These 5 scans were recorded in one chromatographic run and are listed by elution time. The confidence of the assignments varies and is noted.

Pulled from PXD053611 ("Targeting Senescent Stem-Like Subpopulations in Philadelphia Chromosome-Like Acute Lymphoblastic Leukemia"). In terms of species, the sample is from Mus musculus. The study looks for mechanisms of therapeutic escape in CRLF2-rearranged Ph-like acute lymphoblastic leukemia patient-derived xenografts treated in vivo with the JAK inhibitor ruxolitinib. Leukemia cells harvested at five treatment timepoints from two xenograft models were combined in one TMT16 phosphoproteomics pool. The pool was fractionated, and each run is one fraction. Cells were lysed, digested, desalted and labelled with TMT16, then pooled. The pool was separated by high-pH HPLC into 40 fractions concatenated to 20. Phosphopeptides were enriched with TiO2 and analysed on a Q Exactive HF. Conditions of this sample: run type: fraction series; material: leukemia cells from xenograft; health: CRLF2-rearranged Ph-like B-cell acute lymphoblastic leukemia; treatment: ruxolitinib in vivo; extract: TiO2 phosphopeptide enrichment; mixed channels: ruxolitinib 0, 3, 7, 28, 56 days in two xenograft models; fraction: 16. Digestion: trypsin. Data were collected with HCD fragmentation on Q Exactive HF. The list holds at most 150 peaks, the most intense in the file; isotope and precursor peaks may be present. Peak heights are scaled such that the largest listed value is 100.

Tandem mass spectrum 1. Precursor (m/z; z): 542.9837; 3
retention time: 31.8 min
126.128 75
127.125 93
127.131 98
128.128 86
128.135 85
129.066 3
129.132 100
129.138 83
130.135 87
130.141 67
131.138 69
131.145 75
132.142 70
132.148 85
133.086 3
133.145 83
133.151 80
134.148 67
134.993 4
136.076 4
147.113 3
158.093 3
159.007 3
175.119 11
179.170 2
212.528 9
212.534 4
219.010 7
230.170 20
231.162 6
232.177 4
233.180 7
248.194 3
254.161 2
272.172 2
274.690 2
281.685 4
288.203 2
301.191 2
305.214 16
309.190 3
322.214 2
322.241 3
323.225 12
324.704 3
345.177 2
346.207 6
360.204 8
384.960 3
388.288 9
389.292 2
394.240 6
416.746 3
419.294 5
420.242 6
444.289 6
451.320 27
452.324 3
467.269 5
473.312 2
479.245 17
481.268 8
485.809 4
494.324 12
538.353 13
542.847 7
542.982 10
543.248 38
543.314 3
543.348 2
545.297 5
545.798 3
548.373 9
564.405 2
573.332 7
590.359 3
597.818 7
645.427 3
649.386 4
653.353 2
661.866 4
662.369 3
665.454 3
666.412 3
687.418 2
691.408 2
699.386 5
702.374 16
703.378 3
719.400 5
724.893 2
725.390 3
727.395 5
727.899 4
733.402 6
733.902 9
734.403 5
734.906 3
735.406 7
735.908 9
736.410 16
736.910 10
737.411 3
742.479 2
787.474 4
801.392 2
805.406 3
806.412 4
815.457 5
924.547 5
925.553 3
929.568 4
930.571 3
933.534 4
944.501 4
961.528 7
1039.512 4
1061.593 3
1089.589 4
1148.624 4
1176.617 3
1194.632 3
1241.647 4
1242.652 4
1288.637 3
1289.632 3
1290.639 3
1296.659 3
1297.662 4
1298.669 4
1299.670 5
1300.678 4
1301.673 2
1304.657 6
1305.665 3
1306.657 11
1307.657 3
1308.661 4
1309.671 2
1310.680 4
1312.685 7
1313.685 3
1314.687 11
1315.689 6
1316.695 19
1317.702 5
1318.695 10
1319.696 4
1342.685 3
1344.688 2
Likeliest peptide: [+304.2071]-REELEQSK[+304.2071]
Estimated confidence: confident, 99%
Formula: C57[13C]14H121N15[15N]4O23 | Termini: one end was not made by the enzyme | Residues the ladder does not order: none
What each peak is: 126.128 is reporter ion, 127.125 is reporter ion, 127.131 is reporter ion, 128.128 is reporter ion, 128.135 is reporter ion, 129.132 is reporter ion, 129.138 is reporter ion, 130.135 is reporter ion, 130.141 is reporter ion, 131.138 is reporter ion, 131.145 is reporter ion, 132.142 is reporter ion, 132.148 is reporter ion, 133.145 is reporter ion, 133.151 is reporter ion, 134.148 is reporter ion, 231.162 is b1^2+, 305.214 is whole tag, 324.704 is y3-H2O^2+, 360.204 is b3^2+, 416.746 is b4^2+, 451.320 is y1, 452.324 is y1 isotope, 481.268 is b5^2+, 538.353 is y2, 542.982 is p^3+, 543.314 is p^3+ isotope, 545.297 is b6^2+, 545.798 is b6^2+ isotope, 573.332 is b2-NH3, 590.359 is b2, 649.386 is y3-NH3, 666.412 is y3, 691.408 is a3, 702.374 is b3-NH3, 703.378 is b3-NH3 isotope, 719.400 is b3, 815.457 is b4-NH3, 933.534 is a5, 944.501 is b5-NH3, 961.528 is b5, 1061.593 is a6, 1089.589 is b6, 1148.624 is a7, 1176.617 is b7

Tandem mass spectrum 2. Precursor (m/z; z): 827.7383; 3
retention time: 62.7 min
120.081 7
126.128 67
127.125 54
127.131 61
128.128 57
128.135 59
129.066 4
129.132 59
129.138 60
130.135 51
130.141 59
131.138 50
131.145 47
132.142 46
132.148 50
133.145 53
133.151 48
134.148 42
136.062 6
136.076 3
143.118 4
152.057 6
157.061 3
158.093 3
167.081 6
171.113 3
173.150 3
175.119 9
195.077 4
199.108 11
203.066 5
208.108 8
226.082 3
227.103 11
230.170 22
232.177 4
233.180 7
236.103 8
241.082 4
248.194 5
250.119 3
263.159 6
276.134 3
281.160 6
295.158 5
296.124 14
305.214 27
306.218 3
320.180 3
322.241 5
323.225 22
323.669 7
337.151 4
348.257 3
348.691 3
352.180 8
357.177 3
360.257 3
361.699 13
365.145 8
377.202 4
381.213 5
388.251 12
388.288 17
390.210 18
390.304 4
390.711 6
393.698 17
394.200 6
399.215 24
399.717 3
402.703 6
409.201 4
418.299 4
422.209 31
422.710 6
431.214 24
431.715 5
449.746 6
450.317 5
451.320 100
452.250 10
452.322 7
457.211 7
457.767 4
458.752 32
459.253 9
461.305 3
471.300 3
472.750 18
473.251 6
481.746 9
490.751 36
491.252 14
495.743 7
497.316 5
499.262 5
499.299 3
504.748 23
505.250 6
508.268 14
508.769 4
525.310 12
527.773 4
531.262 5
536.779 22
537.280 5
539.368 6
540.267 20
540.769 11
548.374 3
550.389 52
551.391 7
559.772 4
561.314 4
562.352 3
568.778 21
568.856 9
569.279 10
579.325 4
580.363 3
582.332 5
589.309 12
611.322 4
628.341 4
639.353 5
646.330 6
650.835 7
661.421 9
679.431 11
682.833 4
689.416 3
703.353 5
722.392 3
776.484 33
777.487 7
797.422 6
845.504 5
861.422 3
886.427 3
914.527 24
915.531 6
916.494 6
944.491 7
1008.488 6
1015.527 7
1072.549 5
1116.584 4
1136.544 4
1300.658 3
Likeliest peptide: [+304.2071]-M[+15.9949]HGGTGFAGIDSSS[+79.9663]PEVK[+304.2071]
Estimated confidence: leaning, 80%
Could also be: [+304.2071]-M[+15.9949]HGGTGFAGIDS[+79.9663]SSPEVK[+304.2071] (doubtful, 10%); [+304.2071]-M[+15.9949]HGGTGFAGIDSS[+79.9663]SPEVK[+304.2071] (doubtful, 10%)
What each peak is for the first candidate: 120.081 is F immonium, 126.128 is reporter ion, 127.125 is reporter ion, 127.131 is reporter ion, 128.128 is reporter ion, 128.135 is reporter ion, 129.066 is internal AG, 129.132 is reporter ion, 129.138 is reporter ion, 130.135 is reporter ion, 130.141 is reporter ion, 131.138 is reporter ion, 131.145 is reporter ion, 132.142 is reporter ion, 132.148 is reporter ion, 133.145 is reporter ion, 133.151 is reporter ion, 134.148 is reporter ion, 143.118 is internal GI-CO, 171.113 is internal GI, 199.108 is internal PE-CO, 203.066 is internal DS, 227.103 is internal PE, 276.134 is internal GFA, 295.158 is b2^2+, 305.214 is whole tag, 306.218 is whole tag isotope, 323.669 is b3^2+, 352.180 is b4^2+, 357.177 is internal AGID, 393.698 is b5-H2O^2+, 394.200 is b5-H2O^2+ isotope, 402.703 is b5^2+, 422.209 is b6-H2O^2+, 422.710 is b6-H2O^2+ isotope, 431.214 is b6^2+, 431.715 is b6^2+ isotope, 451.320 is y1, 452.250 is b1, 452.322 is y1 isotope, 495.743 is b7-H2O^2+, 504.748 is b7^2+, 505.250 is b7^2+ isotope, 525.310 is b2-CH4SO, 531.262 is b8-H2O^2+, 540.267 is b8^2+, 540.769 is b8^2+ isotope, 550.389 is y2, 551.391 is y2 isotope, 559.772 is b9-H2O^2+, 561.314 is a2, 568.778 is b9^2+, 569.279 is b9^2+ isotope, 582.332 is b3-CH4SO, 589.309 is b2, 639.353 is b4-CH4SO, 646.330 is b3, 661.421 is y3-H2O, 679.431 is y3, 682.833 is b11^2+, 703.353 is b4, 776.484 is y4, 777.487 is y4 isotope, 797.422 is b6-CH4SO, 845.504 is y5-H3PO4, 861.422 is b6, 944.491 is b7-CH4SO, 1008.488 is b7, 1015.527 is b8-CH4SO, 1072.549 is b9-CH4SO, 1136.544 is b9, 1300.658 is b11-CH4SO

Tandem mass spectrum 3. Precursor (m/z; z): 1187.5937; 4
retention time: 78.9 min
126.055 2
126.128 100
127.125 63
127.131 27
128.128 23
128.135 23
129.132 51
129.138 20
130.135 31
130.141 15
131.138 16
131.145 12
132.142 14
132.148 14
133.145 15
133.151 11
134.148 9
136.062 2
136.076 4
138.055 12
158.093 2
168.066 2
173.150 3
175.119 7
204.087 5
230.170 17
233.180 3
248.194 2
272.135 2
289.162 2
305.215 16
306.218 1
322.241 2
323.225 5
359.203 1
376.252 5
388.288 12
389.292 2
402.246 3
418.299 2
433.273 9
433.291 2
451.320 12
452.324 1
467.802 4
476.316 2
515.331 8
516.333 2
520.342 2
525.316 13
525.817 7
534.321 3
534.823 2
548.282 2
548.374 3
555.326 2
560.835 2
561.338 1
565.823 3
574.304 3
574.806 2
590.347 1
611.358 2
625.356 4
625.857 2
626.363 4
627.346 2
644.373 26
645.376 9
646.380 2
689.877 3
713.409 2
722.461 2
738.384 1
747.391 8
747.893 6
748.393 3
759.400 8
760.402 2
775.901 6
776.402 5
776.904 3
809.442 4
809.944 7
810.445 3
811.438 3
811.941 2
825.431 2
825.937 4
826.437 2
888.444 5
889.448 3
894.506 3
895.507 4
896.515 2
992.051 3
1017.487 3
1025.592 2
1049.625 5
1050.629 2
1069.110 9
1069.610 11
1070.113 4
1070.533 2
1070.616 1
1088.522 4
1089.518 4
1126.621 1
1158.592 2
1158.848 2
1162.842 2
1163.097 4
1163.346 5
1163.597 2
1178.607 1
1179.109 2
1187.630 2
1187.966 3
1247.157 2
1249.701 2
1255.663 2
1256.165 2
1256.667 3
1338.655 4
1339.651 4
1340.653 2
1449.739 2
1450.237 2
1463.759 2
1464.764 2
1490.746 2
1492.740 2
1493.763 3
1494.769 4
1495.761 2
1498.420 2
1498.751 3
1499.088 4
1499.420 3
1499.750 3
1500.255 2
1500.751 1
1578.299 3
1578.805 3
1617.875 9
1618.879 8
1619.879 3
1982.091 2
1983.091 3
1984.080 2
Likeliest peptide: [+304.2071]-QK[+304.2071]S[+79.9663]DAEEDGVTGSQDEEDSK[+304.2071]PK[+304.2071]AEEDEILNR isolated at M+2
Estimated confidence: fairly confident, 90%
Could also be: [+304.2071]-QK[+304.2071]S[+79.9663]DAEEDGVTGSQ[+0.9840]DEEDSK[+304.2071]PK[+304.2071]AEEDEILNR isolated at M+1 (doubtful, 5%)
Formula: C170[13C]28H323N44[15N]8O78P | Residues the ladder does not order: S3-D4, A5-D15, P21-K22
What each peak is for the first candidate: 126.128 is reporter ion, 127.125 is reporter ion, 127.131 is reporter ion, 128.128 is reporter ion, 128.135 is reporter ion, 129.132 is reporter ion, 129.138 is reporter ion, 130.135 is reporter ion, 130.141 is reporter ion, 131.138 is reporter ion, 131.145 is reporter ion, 132.142 is reporter ion, 132.148 is reporter ion, 133.145 is reporter ion, 133.151 is reporter ion, 134.148 is reporter ion, 158.093 is y1-NH3, 175.119 is y1, 272.135 is y2-NH3, 289.162 is y2, 305.215 is whole tag, 306.218 is whole tag isotope, 402.246 is y3, 433.273 is b1, 433.291 is b2^2+, 467.802 is b3-H3PO4^2+, 515.331 is y4, 516.333 is y4 isotope, 520.342 is internal SK[+304.2071], 525.316 is b4-H3PO4^2+, 525.817 is b4-H3PO4^2+ isotope, 560.835 is b5-H3PO4^2+, 561.338 is b5-H3PO4^2+ isotope, 574.304 is b4^2+, 574.806 is b4^2+ isotope, 625.356 is b6-H3PO4^2+, 625.857 is b6-H3PO4^2+ isotope, 626.363 is b6-H3PO4^2+ 2nd isotope, 627.346 is y5-NH3, 644.373 is y5, 645.376 is y5 isotope, 646.380 is y5 2nd isotope, 689.877 is b7-H3PO4^2+, 747.391 is b8-H3PO4^2+, 747.893 is b8-H3PO4^2+ isotope, 748.393 is b8-H3PO4^2+ 2nd isotope, 759.400 is y6, 760.402 is y6 isotope, 775.901 is b9-H3PO4^2+, 776.402 is b9-H3PO4^2+ isotope, 776.904 is b9-H3PO4^2+ 2nd isotope, 809.442 is y11^2+, 809.944 is y11^2+ isotope, 810.445 is y11^2+ 2nd isotope, 825.431 is b10-H3PO4^2+, 825.937 is b10-H3PO4^2+ isotope, 826.437 is b10-H3PO4^2+ 2nd isotope, 888.444 is y7, 889.448 is y7 isotope, 1017.487 is y8, 1025.592 is y12^2+, 1049.625 is b4-H3PO4, 1050.629 is b4-H3PO4 isotope, 1069.110 is y13^2+, 1069.610 is y13^2+ isotope, 1070.113 is y13^2+ 2nd isotope, 1070.616 is y13^2+ 3rd isotope, 1088.522 is y9, 1089.518 is y9 isotope, 1126.621 is y14^2+, 1247.157 is y16-NH3^2+, 1249.701 is b6-H3PO4, 1255.663 is y16^2+, 1256.165 is y16^2+ isotope, 1256.667 is y16^2+ 2nd isotope, 1490.746 is y21-H2O^2+, 1493.763 is b8-H3PO4, 1494.769 is b8-H3PO4 isotope, 1495.761 is b8-H3PO4 2nd isotope, 1617.875 is y11, 1618.879 is y11 isotope, 1619.879 is y11 2nd isotope

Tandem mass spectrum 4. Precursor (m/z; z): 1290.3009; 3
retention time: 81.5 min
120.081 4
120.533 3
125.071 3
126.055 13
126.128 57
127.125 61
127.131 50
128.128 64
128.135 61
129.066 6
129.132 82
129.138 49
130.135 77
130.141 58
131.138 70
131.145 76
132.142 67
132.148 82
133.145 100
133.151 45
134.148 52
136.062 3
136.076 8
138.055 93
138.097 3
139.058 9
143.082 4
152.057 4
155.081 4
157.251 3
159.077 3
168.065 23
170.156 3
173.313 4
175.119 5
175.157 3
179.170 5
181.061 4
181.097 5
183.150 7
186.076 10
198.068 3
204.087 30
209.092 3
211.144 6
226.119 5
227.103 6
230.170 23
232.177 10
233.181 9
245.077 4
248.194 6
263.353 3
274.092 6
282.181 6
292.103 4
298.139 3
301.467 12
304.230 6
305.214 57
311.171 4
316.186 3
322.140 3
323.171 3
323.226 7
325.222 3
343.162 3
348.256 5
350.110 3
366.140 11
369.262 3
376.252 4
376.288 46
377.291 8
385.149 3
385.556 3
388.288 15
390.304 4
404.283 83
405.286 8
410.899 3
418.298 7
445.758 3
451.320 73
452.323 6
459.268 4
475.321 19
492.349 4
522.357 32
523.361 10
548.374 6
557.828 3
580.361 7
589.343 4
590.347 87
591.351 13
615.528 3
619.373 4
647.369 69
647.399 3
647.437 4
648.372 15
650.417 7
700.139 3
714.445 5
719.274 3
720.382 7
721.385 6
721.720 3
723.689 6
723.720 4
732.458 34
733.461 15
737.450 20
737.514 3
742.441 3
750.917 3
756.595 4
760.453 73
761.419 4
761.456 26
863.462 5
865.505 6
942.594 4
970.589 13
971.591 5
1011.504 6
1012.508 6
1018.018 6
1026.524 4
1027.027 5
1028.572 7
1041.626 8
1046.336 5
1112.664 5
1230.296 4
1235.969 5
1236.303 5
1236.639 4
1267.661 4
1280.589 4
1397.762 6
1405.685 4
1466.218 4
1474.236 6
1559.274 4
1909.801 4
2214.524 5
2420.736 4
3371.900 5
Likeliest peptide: [+304.2071]-VADGLPLAASM[+15.9949]QEDEQS[+79.9663]GRDLQQYQSQAK[+304.2071] isolated at M+1
Estimated confidence: leaning, 80%
Could also be: [+304.2071]-VADGLPLAAS[+79.9663]M[+15.9949]QEDEQSGRDLQQYQSQAK[+304.2071] isolated at M+1 (doubtful, 15%)
What each peak is for the first candidate: 126.128 is reporter ion, 127.125 is reporter ion, 127.131 is reporter ion, 128.128 is reporter ion, 128.135 is reporter ion, 129.132 is reporter ion, 129.138 is reporter ion, 130.135 is reporter ion, 130.141 is reporter ion, 131.138 is reporter ion, 131.145 is reporter ion, 132.142 is reporter ion, 132.148 is reporter ion, 133.145 is reporter ion, 133.151 is reporter ion, 134.148 is reporter ion, 136.076 is Y immonium, 143.082 is internal AA, 159.077 is internal AS, 183.150 is internal LP-CO, 211.144 is internal LP, 245.077 is internal ED, 282.181 is internal PLA, 305.214 is whole tag, 376.288 is a1, 377.291 is a1 isotope, 404.283 is b1, 405.286 is b1 isotope, 451.320 is y1, 452.323 is y1 isotope, 475.321 is b2, 522.357 is y2, 523.361 is y2 isotope, 590.347 is b3, 591.351 is b3 isotope, 619.373 is a4, 647.369 is b4, 648.372 is b4 isotope, 650.417 is y3, 732.458 is a5, 733.461 is a5 isotope, 737.450 is y4, 742.441 is b5-H2O, 760.453 is b5, 761.456 is b5 isotope, 863.462 is y12^2+, 865.505 is y5, 942.594 is a7, 970.589 is b7, 971.591 is b7 isotope, 1026.524 is y15-H3PO4^2+, 1027.027 is y15-H3PO4^2+ isotope, 1028.572 is y6, 1041.626 is b8, 1112.664 is b9, 1267.661 is y8-NH3, 1397.762 is y9

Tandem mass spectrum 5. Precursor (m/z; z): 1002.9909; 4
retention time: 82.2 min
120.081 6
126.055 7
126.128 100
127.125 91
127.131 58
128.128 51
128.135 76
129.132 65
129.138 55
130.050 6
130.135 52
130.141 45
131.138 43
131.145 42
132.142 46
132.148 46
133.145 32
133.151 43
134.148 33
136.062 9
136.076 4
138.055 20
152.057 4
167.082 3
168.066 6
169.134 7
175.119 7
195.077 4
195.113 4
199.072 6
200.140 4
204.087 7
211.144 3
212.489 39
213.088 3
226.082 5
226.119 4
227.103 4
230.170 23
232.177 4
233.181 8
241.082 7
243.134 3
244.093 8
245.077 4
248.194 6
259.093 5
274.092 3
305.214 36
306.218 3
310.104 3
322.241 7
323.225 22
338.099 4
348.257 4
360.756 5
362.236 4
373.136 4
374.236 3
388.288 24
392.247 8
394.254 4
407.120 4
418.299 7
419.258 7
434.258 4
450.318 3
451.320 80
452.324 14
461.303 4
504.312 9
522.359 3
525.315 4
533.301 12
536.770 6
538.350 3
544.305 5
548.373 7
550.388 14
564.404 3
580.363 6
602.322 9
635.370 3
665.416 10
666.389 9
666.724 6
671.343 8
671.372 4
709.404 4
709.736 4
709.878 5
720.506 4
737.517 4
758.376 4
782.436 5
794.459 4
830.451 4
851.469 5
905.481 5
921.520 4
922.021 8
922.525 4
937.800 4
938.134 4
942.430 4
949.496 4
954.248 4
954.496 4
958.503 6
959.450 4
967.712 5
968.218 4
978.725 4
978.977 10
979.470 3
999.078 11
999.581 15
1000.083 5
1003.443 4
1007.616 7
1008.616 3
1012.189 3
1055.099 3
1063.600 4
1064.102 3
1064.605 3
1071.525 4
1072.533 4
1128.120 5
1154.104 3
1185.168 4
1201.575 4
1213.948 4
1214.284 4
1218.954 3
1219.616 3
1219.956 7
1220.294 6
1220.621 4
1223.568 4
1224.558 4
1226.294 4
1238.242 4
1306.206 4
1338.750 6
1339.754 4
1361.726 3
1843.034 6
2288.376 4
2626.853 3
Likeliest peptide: [+304.2071]-NNS[+79.9663]S[+79.9663]SSNIENELEEPK[+304.2071]ETTEGTELRK[+304.2071] isolated at M+1
Estimated confidence: doubtful, 25%
Could also be: [+304.2071]-NNS[+79.9663]SS[+79.9663]SNIENELEEPK[+304.2071]ETTEGTELRK[+304.2071] isolated at M+1 (doubtful, 20%); [+304.2071]-NNS[+79.9663]SSS[+79.9663]NIENELEEPK[+304.2071]ETTEGTELRK[+304.2071] isolated at M+1 (doubtful, 20%); [+304.2071]-NNSS[+79.9663]S[+79.9663]SNIENELEEPK[+304.2071]ETTEGTELRK[+304.2071] isolated at M+1 (doubtful, 5%)
What each peak is for the first candidate: 126.128 is reporter ion, 127.125 is reporter ion, 127.131 is reporter ion, 128.128 is reporter ion, 128.135 is reporter ion, 129.132 is reporter ion, 129.138 is reporter ion, 130.135 is reporter ion, 130.141 is reporter ion, 131.138 is reporter ion, 131.145 is reporter ion, 132.142 is reporter ion, 132.148 is reporter ion, 133.145 is reporter ion, 133.151 is reporter ion, 134.148 is reporter ion, 305.214 is whole tag, 306.218 is whole tag isotope, 360.756 is y3^2+, 373.136 is internal ENE, 419.258 is b1, 451.320 is y1, 452.324 is y1 isotope, 504.312 is y6^2+, 533.301 is b2, 602.322 is b3-H3PO4, 666.389 is y12^3+, 666.724 is y12^3+ isotope, 709.404 is y13^3+, 709.736 is y13^3+ isotope, 720.506 is y3, 999.078 is y12^2+, 999.581 is y12^2+ isotope, 1000.083 is y12^2+ 2nd isotope, 1007.616 is y6, 1008.616 is y6 isotope, 1063.600 is y13^2+, 1064.102 is y13^2+ isotope, 1064.605 is y13^2+ 2nd isotope, 1128.120 is y14^2+, 1306.206 is y17^2+, 1338.750 is y9, 1339.754 is y9 isotope, 1361.726 is y18-H2O^2+